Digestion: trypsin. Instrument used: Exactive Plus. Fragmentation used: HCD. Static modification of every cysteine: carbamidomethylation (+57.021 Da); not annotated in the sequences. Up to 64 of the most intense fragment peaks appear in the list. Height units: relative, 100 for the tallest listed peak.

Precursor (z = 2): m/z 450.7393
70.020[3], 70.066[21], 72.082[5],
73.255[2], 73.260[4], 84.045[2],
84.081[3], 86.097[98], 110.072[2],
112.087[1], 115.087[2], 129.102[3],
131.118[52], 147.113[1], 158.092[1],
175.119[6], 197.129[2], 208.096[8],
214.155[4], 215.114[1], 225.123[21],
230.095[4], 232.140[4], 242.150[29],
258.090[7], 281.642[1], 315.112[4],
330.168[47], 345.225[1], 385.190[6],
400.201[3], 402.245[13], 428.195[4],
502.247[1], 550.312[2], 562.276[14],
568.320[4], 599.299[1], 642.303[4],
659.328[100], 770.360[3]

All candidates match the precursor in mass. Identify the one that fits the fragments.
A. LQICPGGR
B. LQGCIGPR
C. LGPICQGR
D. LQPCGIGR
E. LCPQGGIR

Chosen: D (LQPCGIGR).

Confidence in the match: firm
Fragment assignments: immonium P = 70.066, immonium Q-NH3 = 84.045, immonium L/I = 86.097, immonium R-NH3 = 112.087, y1-NH3 = 158.092, y1 = 175.119, a2 = 214.155, y2-NH3 = 215.114, b2-NH3 = 225.123, internal-PC-CO = 230.095, y2 = 232.140, b2 = 242.150, internal-PC = 258.090, y5²⁺ = 281.642, internal-PCG = 315.112, y6²⁺ = 330.168, y3 = 345.225, y4 = 402.245, internal-PCGI = 428.195, y5 = 562.276, y6-NH3 = 642.303, y6 = 659.328, y7-NH3 = 770.360